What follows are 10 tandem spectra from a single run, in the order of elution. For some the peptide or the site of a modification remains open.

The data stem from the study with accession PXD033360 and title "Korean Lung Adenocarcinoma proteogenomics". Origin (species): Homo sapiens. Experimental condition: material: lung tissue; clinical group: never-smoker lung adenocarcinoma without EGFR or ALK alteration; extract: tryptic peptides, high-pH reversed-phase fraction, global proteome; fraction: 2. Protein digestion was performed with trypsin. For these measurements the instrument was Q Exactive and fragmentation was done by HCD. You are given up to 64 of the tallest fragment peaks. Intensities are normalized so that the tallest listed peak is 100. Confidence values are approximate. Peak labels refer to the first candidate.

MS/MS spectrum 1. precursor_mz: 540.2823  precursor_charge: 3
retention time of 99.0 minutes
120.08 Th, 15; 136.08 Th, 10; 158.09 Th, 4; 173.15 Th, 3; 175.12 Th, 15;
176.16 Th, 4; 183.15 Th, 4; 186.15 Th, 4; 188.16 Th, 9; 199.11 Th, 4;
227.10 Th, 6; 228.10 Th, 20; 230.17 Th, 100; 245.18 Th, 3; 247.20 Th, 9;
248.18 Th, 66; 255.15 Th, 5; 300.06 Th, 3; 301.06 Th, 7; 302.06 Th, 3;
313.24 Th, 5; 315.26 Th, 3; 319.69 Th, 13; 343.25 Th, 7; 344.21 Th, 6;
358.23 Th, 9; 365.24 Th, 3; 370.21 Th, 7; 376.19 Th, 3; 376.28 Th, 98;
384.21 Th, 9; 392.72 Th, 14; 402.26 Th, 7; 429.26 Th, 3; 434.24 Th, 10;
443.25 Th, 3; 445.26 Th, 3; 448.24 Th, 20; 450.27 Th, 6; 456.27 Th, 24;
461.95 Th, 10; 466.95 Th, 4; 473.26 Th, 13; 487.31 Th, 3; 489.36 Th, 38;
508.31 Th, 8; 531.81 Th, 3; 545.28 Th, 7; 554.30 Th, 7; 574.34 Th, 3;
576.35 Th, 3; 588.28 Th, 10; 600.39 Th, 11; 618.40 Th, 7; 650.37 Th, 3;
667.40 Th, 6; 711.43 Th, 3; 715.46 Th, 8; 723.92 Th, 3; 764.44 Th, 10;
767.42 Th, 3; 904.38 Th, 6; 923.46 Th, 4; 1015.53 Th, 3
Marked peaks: 376.28 y1; 489.36 y2; 245.18 y2(2+); 618.40 y3; 715.46 y4; 358.23 y4(2+); 344.21 b1; 473.26 b2; 588.28 b3; 904.38 b6; 600.39 y3-H2O; 445.26 a2; 230.17 tag ion
Suggested sequence: (tmt)-NEN(deam)SNDPELK(tmt), probability 95%
Modified residues: a TMT 6/10/11-plex tag on the N-terminus, deamidation on N3 and a TMT 6/10/11-plex tag on K10
Formula: C62[13C]8H113N15[15N]2O26
Calculated monoisotopic mass: 1617.8252 Da
Bond coverage: 7 of 9
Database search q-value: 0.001

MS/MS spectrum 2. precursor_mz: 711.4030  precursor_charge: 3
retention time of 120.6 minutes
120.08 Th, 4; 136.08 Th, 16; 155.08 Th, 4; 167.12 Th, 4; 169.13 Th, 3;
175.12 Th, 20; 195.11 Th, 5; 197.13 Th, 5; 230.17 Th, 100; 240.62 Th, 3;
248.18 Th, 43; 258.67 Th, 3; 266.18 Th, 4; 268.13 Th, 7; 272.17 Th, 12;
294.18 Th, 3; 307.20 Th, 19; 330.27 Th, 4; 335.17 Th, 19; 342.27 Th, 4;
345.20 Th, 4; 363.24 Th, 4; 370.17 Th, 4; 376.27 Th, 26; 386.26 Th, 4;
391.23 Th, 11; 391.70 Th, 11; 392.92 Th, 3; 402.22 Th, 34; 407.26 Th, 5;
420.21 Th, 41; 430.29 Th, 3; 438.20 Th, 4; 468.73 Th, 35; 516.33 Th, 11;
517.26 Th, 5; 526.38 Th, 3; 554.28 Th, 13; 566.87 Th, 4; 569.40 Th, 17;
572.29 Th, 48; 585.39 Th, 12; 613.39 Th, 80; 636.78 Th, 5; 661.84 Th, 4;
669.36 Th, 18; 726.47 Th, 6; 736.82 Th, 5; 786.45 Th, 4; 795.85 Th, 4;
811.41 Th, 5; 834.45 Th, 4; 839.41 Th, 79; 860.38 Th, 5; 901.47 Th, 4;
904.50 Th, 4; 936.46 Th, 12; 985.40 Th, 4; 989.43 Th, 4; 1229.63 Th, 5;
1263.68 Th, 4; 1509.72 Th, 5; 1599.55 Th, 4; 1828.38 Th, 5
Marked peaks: 376.27 y1; 402.22 b2; 572.29 b4; 839.41 b7; 936.46 b8; 1229.63 b11; 516.33 y3-CH4SO; 613.39 y4-CH4SO; 726.47 y5-CH4SO; 554.28 b4-H2O; 811.41 a7; 268.13 internal P(ox)GP; 294.18 internal PPV; 391.23 internal PPPV; 407.26 internal PPVI; 438.20 internal P(ox)GPP(ox)G; 230.17 tag ion
Suggested sequence: (tmt)-GDP(ox)GPP(ox)GPPPVILPGM(ox)K(tmt), probability 20%; (tmt)-GDP(ox)GPP(ox)GPPPVILP(ox)GMK(tmt), probability 20%

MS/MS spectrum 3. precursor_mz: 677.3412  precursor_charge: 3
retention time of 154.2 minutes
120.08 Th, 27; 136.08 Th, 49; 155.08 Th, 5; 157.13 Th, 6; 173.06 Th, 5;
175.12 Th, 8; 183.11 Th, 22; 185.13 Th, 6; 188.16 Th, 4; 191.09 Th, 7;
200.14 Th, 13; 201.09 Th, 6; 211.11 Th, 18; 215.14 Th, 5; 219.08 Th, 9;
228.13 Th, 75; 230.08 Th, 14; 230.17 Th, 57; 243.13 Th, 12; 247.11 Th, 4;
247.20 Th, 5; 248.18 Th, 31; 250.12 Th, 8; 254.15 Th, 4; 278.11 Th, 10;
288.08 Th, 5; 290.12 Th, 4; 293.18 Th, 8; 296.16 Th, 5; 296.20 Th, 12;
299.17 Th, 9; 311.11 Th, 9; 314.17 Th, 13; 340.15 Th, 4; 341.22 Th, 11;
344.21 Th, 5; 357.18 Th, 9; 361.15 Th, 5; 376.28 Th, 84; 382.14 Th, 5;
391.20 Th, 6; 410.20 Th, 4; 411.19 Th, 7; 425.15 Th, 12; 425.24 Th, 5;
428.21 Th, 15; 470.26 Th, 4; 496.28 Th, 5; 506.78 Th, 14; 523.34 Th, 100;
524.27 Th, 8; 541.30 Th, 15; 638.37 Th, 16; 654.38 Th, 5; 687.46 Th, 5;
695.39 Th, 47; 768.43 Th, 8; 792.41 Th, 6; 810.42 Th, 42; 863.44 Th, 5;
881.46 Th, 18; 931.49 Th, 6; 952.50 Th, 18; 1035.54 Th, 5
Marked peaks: 376.28 y1; 523.34 y2; 638.37 y3; 695.39 y4; 810.42 y5; 881.46 y6; 952.50 y7; 228.13 b2; 341.22 b3; 470.26 b4; 541.30 b5; 654.38 b6; 768.43 b7; 931.49 b8; 792.41 y5-H2O; 863.44 y6-H2O; 1035.54 y8-CH4SO; 211.11 b2-NH3; 524.27 b5-NH3; 200.14 a2; 157.13 internal AI-CO; 173.06 internal DG; 185.13 internal AI; 191.09 internal M(ox)A-CO; 201.09 internal EA; 215.14 internal LE-CO; 219.08 internal M(ox)A; 243.13 internal LE; 250.12 internal NY-CO; 278.11 internal NY; 288.08 internal DGD; 290.12 internal M(ox)AA; 296.16 internal LEA-H2O; 299.17 internal AIN; 311.11 internal YM(ox); 314.17 internal LEA; 357.18 internal NLE; 382.14 internal YM(ox)A; 391.20 internal INY; 425.15 internal NYM(ox); 428.21 internal NLEA; 120.08 F immonium; 136.08 Y immonium; 230.17 tag ion
Suggested sequence: LNLEAINYM(ox)AADGDFK(tmt), probability 99%
Modified residues: oxidation on M9 and a TMT 6/10/11-plex tag on K16
Formula: C87[13C]4H141N20[15N]O29S
Calculated monoisotopic mass: 2029.0029 Da
Bond coverage: 14 of 15
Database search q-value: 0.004

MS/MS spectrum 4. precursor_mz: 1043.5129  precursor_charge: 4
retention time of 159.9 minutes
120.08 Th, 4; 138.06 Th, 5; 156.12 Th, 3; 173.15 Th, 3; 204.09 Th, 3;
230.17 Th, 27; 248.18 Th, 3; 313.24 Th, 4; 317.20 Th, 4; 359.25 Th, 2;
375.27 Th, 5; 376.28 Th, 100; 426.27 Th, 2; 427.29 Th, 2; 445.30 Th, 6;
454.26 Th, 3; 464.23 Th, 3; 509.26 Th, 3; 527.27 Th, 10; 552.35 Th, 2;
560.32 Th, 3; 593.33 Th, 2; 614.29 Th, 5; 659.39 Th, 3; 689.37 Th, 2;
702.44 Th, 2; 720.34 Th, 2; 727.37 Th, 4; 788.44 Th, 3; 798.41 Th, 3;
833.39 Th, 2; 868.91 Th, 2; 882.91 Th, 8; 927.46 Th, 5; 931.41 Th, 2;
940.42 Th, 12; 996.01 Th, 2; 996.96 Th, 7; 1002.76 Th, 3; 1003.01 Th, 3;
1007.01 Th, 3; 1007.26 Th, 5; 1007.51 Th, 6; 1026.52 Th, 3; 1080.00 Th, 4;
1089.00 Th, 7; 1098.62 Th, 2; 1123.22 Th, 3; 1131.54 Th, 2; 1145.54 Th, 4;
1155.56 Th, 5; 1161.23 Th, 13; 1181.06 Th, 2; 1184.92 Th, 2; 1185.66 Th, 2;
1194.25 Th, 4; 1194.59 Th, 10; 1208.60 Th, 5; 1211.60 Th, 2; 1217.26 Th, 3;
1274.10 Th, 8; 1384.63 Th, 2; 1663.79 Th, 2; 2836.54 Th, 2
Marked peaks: 376.28 y1; 527.27 y2; 1098.62 y5; 1185.66 y6; 593.33 y6(2+); 317.20 b1; 454.26 b2; 614.29 b3; 727.37 b4; 798.41 b5; 927.46 b6; 464.23 b6(2+); 1026.52 b7; 1155.56 b8; 1384.63 b10; 359.25 y1-NH3; 509.26 y2-H2O; 426.27 a2; 427.29 internal SK(tmt)-H2O; 445.30 internal SK(tmt); 560.32 internal SK(tmt)D; 659.39 internal SK(tmt)DV; 689.37 internal ESK(tmt)D; 120.08 F immonium; 230.17 tag ion
Suggested sequence: (tmt)-SHC(cam)IAEVENDEM(ox)PADLPSLAADFVESK(tmt)DVC(triox)K(tmt), probability 30%

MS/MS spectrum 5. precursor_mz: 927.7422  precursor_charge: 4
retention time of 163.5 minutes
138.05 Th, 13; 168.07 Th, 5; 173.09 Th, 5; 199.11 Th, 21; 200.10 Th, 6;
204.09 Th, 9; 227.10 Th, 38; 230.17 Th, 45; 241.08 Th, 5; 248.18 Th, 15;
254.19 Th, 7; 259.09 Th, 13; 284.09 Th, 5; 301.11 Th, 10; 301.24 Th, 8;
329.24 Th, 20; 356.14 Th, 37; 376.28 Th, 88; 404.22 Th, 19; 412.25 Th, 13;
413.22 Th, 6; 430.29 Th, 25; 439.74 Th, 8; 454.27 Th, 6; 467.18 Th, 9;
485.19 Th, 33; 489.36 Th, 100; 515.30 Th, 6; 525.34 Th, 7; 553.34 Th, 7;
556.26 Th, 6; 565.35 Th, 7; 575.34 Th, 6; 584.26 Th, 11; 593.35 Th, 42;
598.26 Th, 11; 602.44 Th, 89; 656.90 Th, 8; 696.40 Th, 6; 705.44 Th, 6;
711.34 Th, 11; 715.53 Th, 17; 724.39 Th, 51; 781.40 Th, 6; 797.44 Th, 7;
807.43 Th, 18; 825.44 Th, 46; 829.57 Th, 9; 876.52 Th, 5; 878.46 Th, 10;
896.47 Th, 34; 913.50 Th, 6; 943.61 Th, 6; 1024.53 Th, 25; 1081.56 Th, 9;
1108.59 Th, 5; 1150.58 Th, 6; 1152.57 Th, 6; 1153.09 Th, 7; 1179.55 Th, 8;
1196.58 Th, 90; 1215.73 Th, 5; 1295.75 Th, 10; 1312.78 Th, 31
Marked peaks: 376.28 y1; 489.36 y2; 602.44 y3; 715.53 y4; 829.57 y5; 943.61 y6; 1215.73 y9; 1312.78 y10; 656.90 y10(2+); 329.24 b1; 430.29 b2; 593.35 b3; 724.39 b4; 825.44 b5; 896.47 b6; 1024.53 b7; 1081.56 b8; 1196.58 b9; 1295.75 y10-NH3; 575.34 b3-H2O; 807.43 b5-H2O; 878.46 b6-H2O; 1179.55 b9-NH3; 301.24 a1; 565.35 a3; 696.40 a4; 173.09 internal TA; 199.11 internal PE-CO; 200.10 internal AQ; 227.10 internal PE; 241.08 internal EE-H2O; 259.09 internal EE; 301.11 internal QGD; 356.14 internal PEE; 485.19 internal PEEE; 584.26 internal PEEEV; 598.26 internal PGSQNN; 230.17 tag ion
Suggested sequence: (tmt)-VTYMTAQGDPEEEVIGTVM(ox)VPGSQNNLLLK(tmt), probability 70%; (tmt)-VTYMTAQGDP(ox)EEEVIGTVMVPGSQNNLLLK(tmt), probability 20%

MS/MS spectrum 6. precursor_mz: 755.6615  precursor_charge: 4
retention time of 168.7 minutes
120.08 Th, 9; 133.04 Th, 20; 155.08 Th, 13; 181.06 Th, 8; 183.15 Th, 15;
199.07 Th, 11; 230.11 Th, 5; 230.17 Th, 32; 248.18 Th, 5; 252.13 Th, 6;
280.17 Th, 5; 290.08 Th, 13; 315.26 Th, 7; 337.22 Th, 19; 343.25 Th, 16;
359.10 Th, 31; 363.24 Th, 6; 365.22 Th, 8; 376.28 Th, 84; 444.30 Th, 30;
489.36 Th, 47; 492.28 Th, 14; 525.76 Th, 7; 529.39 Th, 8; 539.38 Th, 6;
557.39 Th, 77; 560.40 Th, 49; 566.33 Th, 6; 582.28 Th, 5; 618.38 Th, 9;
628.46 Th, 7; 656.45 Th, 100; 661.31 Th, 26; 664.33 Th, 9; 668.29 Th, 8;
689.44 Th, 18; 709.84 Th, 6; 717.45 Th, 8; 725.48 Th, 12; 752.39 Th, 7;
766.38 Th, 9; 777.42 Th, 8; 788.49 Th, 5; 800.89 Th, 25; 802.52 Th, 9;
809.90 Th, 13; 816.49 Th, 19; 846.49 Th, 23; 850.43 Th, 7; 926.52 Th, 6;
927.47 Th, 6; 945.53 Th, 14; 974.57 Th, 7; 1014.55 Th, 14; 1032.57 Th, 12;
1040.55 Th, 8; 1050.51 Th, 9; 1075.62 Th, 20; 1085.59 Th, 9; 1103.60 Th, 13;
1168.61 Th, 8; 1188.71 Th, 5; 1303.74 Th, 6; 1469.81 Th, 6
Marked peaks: 376.28 y1; 489.36 y2; 560.40 y3; 689.44 y4; 802.52 y5; 974.57 y7; 1075.62 y8; 1188.71 y9; 1303.74 y10; 343.25 b1; 444.30 b2; 557.39 b3; 656.45 b4; 816.49 b5; 945.53 b6; 1103.60 b8; 539.38 b3-H2O; 1014.55 b7-H2O; 1085.59 b8-H2O; 315.26 a1; 529.39 a3; 628.46 a4; 788.49 a5; 155.08 internal GP; 290.08 internal C(cam)E; 133.04 C(cam) immonium; 230.17 tag ion
Suggested sequence: (tmt)-LTLVC(cam)ESAP(ox)GPITMDLTGDLEALK(tmt) as its M+1 isotope, probability 70%; (tmt)-LTLVC(cam)ESAPGPITM(ox)DLTGDLEALK(tmt) as its M+1 isotope, probability 20%

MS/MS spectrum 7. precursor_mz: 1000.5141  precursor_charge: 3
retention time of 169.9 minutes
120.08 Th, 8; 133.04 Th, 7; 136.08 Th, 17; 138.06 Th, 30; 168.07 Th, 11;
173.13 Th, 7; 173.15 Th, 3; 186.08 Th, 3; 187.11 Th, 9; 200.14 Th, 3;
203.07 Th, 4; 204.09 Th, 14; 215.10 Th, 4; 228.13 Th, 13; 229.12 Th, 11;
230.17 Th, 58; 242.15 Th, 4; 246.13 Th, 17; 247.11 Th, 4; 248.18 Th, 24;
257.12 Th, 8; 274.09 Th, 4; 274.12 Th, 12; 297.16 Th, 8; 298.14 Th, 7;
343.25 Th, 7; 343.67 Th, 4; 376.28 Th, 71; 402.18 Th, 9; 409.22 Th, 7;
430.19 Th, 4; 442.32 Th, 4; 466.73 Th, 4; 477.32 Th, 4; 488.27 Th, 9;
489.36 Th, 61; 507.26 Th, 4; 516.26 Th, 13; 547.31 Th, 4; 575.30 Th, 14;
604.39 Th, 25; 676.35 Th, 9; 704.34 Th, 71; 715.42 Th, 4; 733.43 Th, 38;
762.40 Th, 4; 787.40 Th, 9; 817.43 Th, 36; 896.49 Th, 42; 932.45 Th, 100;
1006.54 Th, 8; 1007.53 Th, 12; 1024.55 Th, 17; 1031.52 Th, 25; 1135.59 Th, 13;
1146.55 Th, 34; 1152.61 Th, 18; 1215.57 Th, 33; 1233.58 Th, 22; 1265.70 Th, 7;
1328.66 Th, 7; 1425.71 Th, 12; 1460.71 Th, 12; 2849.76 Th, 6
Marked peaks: 376.28 y1; 489.36 y2; 604.39 y3; 733.43 y4; 896.49 y5; 1024.55 y6; 1152.61 y7; 1265.70 y8; 1425.71 y9; 488.27 b3; 575.30 b4; 704.34 b5; 817.43 b6; 932.45 b7; 1031.52 b8; 1146.55 b9; 1233.58 b10; 1460.71 b12; 715.42 y4-H2O; 1006.54 y6-H2O; 1007.53 y6-NH3; 1135.59 y7-NH3; 1215.57 b10-H2O; 1328.66 b11-H2O; 547.31 a4; 676.35 a5; 187.11 internal DV-CO; 200.14 internal LN-CO; 203.07 internal DS; 215.10 internal DV; 228.13 internal LN; 229.12 internal ID; 242.15 internal LQ; 246.13 internal LC(cam)-CO; 257.12 internal QQ; 274.12 internal LC(cam); 402.18 internal C(cam)LQ; 430.19 internal DSLN; 133.04 C(cam) immonium; 136.08 Y immonium; 230.17 tag ion
Suggested sequence: (tmt)-GSNSEIDVDSLNLC(cam)LQQYEDLK(tmt) as its M+1 isotope, probability 90%
Modified residues: a TMT 6/10/11-plex tag on the N-terminus, carbamidomethylation on C14 and a TMT 6/10/11-plex tag on K22
Formula: C122[13C]8H210N30[15N]2O46S
Calculated monoisotopic mass: 2997.5007 Da
Bond coverage: 18 of 21
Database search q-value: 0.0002

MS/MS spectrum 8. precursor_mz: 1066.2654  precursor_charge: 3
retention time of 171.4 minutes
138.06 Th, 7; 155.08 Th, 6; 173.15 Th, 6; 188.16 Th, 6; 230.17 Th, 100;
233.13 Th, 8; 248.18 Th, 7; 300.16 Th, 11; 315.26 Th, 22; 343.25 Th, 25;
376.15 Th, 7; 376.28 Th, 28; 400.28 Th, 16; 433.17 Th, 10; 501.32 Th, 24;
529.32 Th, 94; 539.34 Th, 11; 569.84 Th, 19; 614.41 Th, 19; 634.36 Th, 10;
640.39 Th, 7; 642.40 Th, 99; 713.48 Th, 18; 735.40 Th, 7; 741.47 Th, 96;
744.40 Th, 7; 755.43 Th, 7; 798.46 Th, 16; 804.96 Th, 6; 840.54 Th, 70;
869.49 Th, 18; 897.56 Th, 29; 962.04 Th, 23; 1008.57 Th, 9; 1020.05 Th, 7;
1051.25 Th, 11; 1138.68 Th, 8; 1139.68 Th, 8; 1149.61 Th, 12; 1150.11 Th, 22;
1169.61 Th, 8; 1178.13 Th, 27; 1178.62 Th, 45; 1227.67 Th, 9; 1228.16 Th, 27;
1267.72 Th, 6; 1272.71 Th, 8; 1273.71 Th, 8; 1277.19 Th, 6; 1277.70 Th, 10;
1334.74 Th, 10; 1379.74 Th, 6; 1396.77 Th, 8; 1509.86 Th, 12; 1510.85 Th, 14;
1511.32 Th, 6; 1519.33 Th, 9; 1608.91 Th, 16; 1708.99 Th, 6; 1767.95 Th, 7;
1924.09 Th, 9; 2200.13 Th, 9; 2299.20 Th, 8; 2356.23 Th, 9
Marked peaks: 376.28 y1; 539.34 y2; 640.39 y3; 798.46 y5; 869.49 y6; 1138.68 y8; 569.84 y8(2+); 1267.72 y9; 634.36 y9(2+); 1396.77 y10; 1509.86 y11; 755.43 y11(2+); 1608.91 y12; 804.96 y12(2+); 962.04 y15(2+); 1149.61 y18(2+); 1178.13 y19(2+); 1277.19 y21(2+); 343.25 b1; 400.28 b2; 529.32 b3; 642.40 b4; 741.47 b5; 840.54 b6; 897.56 b7; 1272.71 b10; 1227.67 b21(2+); 1008.57 y7-NH3; 1379.74 y10-NH3; 1169.61 y19-NH3(2+); 315.26 a1; 501.32 a3; 614.41 a4; 713.48 a5; 155.08 internal GP; 300.16 internal GEL; 376.15 internal PYD; 433.17 internal GPYD; 230.17 tag ion; 1139.68 y8 M+1; 1150.11 y18(2+) M+1; 1178.62 y19(2+) M+1; 1228.16 b21(2+) M+1; 1273.71 b10 M+1; 1277.70 y21(2+) M+1; 1510.85 y11 M+1
Suggested sequence: (tmt)-LGELVVGPYDNTVVLEELRAGTTYK(tmt) as its M+2 isotope, probability 99%
Modified residues: a TMT 6/10/11-plex tag on the N-terminus and a TMT 6/10/11-plex tag on K25
Formula: C139[13C]8H238N32[15N]2O44
Calculated monoisotopic mass: 3193.7640 Da
Bond coverage: 19 of 24
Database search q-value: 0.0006

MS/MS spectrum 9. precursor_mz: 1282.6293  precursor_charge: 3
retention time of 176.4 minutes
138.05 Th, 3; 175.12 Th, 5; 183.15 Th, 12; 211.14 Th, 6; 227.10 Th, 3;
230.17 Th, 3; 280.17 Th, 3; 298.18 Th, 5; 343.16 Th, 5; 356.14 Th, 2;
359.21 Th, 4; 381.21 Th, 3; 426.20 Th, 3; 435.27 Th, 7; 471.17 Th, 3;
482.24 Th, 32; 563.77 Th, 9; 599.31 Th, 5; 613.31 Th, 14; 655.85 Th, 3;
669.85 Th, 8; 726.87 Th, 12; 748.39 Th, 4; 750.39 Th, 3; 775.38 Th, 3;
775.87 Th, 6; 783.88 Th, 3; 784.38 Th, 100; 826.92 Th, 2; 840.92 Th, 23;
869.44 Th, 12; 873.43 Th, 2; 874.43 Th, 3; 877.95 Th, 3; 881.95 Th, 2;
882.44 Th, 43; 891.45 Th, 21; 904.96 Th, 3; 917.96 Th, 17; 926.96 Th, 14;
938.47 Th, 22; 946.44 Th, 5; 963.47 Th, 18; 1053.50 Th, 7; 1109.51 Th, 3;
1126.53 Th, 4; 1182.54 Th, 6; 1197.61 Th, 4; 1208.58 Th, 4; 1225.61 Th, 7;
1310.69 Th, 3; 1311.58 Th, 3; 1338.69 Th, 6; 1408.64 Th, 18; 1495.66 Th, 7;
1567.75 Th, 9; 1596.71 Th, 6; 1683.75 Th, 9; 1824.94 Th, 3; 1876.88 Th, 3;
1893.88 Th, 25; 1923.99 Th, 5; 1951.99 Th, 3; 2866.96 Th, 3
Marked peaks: 175.12 y1; 435.27 y3; 750.39 y5; 938.47 y7; 1053.50 y8; 1182.54 y9; 1311.58 y10; 1408.64 y11; 1495.66 y12; 1596.71 y13; 1683.75 y14; 1893.88 y16; 359.21 b1; 963.47 b6; 482.24 b6(2+); 1126.53 b7; 563.77 b7(2+); 1225.61 b8; 613.31 b8(2+); 1338.69 b9; 669.85 b9(2+); 726.87 b10(2+); 1567.75 b11; 784.38 b11(2+); 840.92 b12(2+); 891.45 b13(2+); 926.96 b14(2+); 1951.99 b15; 946.44 b6-NH3; 1109.51 b7-NH3; 1208.58 b8-NH3; 775.38 b11-H2O(2+); 775.87 b11-NH3(2+); 882.44 b13-H2O(2+); 917.96 b14-H2O(2+); 1197.61 a8; 1310.69 a9; 1923.99 a15; 183.15 internal PI-CO; 211.14 internal PI; 227.10 internal PE; 280.17 internal PIS-H2O; 298.18 internal PIS; 343.16 internal IND; 356.14 internal PEE; 471.17 internal PEED; 230.17 tag ion
Suggested sequence: (tmt)-EGREFDYVINDLTAVPISTSPEEDSTWEFLR as its M+1 isotope, probability 99%
Modified residues: a TMT 6/10/11-plex tag on the N-terminus
Formula: C169[13C]4H259N40[15N]O58
Calculated monoisotopic mass: 3843.8682 Da
Bond coverage: 22 of 30
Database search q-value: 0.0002

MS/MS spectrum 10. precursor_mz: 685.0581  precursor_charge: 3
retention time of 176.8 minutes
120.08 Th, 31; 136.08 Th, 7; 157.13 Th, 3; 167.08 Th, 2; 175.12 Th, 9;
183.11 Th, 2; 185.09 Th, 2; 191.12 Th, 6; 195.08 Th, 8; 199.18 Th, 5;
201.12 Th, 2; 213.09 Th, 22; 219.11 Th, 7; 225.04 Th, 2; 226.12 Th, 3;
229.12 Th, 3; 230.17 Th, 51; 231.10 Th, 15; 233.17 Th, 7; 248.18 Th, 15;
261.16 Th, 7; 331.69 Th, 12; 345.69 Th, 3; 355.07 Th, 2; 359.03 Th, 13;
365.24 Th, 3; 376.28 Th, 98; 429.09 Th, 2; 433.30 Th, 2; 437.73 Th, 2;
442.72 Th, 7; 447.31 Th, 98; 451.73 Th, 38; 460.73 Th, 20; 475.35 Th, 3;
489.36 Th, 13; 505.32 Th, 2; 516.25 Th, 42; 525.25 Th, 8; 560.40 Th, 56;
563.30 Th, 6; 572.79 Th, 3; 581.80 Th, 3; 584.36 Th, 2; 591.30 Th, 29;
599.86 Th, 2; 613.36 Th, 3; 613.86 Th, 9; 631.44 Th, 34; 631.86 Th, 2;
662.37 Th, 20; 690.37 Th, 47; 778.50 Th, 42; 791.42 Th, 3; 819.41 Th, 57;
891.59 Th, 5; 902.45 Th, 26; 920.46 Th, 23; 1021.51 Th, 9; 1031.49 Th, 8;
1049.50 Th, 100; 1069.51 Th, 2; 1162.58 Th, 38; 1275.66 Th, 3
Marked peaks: 376.28 y1; 447.31 y2; 560.40 y3; 631.44 y4; 778.50 y5; 891.59 y6; 591.30 b3; 690.37 b4; 819.41 b5; 920.46 b6; 1049.50 b7; 1162.58 b8; 1275.66 b9; 902.45 b6-H2O; 1031.49 b7-H2O; 563.30 a3; 662.37 a4; 791.42 a5; 1021.51 a7; 191.12 internal FA-CO; 201.12 internal VE-CO; 213.09 internal ET-H2O; 219.11 internal FA; 229.12 internal VE; 231.10 internal ET; 233.17 internal IF-CO; 261.16 internal IF; 120.08 F immonium; 136.08 Y immonium; 230.17 tag ion
Suggested sequence: (tmt)-E(-h2o)SYVETELIFALAK(tmt), probability 45%; (tmt)-ES(-h2o)YVETELIFALAK(tmt), probability 40%